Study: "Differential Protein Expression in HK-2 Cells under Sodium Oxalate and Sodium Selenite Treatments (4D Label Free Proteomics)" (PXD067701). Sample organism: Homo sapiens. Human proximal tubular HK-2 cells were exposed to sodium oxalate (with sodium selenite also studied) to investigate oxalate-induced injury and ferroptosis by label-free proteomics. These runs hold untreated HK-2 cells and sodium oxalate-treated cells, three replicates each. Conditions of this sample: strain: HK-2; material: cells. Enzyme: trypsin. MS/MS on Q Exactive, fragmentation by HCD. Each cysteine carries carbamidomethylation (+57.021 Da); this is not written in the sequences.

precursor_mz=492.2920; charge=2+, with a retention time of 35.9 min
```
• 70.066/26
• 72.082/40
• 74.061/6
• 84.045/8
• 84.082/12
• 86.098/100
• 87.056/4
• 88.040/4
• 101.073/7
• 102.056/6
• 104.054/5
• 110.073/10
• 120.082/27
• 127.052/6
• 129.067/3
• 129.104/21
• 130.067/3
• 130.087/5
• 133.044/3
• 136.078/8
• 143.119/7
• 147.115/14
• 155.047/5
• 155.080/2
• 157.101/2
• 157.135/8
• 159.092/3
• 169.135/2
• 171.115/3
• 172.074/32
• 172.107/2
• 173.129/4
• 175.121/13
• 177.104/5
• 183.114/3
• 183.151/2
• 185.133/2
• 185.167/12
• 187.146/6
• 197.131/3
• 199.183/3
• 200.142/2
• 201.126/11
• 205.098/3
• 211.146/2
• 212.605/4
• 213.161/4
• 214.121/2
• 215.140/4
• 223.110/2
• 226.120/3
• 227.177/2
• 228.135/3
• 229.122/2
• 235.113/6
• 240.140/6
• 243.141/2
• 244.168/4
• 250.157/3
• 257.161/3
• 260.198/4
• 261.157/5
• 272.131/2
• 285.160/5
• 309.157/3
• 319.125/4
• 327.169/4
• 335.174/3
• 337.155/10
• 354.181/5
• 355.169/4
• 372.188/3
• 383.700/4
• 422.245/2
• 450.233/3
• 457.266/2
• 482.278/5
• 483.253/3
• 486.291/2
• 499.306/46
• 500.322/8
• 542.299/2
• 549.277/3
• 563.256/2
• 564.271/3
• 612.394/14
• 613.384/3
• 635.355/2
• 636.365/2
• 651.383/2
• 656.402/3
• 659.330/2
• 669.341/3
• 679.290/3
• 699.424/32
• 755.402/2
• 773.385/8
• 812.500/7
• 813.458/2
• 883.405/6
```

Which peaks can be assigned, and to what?
imm. L/I: 86.098
y4: 499.306
b2: 172.074
y6: 699.424
imm. P: 70.066
y5: 612.394
y1: 175.121
int(LS): 201.126
y7: 812.500
y4-NH3: 482.278
b2-NH3: 155.047
b4-H2O: 354.181
b3: 285.160
b4-NH3: 355.169
imm. N: 87.056
int(LS-CO): 173.129
a3: 257.161
int(NL): 228.135
y4++: 250.157
int(LS-H2O): 183.114
b4: 372.188
int(LP-CO): 183.151
int(NL-CO): 200.142
int(LP): 211.146

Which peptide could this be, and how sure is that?
GNLSLPLNR
Confidence in the match: 0.98

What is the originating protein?
NAD kinase 2, mitochondrial (NADK2, Q4G0N4), residues 342 to 350.

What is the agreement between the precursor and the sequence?
That is an error of +13.7 ppm, since the calculated m/z is 492.2853.

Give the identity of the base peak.
The annotation at m/z 86.098 is imm. L/I, which stands for the immonium ion of leucine or isoleucine.

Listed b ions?
b2, b3 and b4.